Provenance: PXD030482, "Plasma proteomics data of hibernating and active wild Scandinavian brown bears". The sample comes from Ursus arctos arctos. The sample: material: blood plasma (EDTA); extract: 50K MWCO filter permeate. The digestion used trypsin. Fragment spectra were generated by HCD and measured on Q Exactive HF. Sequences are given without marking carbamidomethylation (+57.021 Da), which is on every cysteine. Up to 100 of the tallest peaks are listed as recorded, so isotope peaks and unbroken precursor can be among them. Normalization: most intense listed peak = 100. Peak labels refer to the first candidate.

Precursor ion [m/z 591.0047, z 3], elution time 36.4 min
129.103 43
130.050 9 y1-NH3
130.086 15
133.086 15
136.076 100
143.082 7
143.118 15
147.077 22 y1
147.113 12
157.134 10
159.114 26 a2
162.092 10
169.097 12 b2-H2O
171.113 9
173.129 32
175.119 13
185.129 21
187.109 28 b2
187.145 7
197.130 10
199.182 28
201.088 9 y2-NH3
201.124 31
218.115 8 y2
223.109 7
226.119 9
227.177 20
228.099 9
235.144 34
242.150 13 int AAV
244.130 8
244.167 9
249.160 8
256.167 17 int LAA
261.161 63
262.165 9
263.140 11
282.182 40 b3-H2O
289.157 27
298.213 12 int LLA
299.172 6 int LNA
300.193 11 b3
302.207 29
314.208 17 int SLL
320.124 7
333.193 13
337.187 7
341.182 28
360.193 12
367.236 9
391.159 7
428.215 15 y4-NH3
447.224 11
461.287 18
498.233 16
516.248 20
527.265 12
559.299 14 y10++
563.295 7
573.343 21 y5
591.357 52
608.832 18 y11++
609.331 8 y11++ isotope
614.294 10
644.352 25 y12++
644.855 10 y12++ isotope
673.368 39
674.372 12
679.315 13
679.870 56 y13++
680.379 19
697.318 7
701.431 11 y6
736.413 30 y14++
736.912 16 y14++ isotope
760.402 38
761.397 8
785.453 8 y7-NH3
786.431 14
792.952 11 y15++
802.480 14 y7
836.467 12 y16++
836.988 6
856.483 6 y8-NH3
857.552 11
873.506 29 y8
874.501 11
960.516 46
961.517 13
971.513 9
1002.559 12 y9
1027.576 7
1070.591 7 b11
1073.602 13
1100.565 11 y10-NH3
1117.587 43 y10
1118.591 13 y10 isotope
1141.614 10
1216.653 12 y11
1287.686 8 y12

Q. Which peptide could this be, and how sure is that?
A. VSLLAAVDEATKKLNAQ, 99%

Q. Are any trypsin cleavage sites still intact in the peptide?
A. Total missed: 2 (after K12 and K13).